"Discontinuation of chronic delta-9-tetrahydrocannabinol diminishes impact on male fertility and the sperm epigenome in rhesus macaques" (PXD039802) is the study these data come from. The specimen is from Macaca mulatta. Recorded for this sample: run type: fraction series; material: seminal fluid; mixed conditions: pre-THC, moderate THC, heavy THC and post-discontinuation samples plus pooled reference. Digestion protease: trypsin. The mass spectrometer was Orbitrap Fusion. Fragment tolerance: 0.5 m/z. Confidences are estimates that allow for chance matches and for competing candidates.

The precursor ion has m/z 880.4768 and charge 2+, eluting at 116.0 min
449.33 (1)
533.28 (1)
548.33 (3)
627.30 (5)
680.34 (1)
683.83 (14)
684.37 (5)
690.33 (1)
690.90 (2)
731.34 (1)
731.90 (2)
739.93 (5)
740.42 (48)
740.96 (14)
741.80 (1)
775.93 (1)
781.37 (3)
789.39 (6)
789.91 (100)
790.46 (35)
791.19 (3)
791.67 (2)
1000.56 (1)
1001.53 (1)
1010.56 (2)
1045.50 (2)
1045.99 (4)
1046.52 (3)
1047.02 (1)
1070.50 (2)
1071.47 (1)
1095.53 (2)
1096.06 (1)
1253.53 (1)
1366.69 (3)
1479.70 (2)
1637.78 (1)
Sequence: [+304.2071]-DIFTTQNELLVY
Probability: 0.90
Calculated mass: 1758.9365 Da
Precursor mass error: +1.5 ppm
Explained intensity: 8%
Bonds covered: 3 of 11
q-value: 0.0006
Measured neutral mass: 1758.939 Da
Termini: one end was not made by the enzyme
Order not shown by the fragments: D1-T4, T5-Q6, N7-L9, L10-Y12
Peak annotations:
m/z 683.83: b9²⁺
m/z 781.37: b4
m/z 1366.69: b9
m/z 1010.56: b6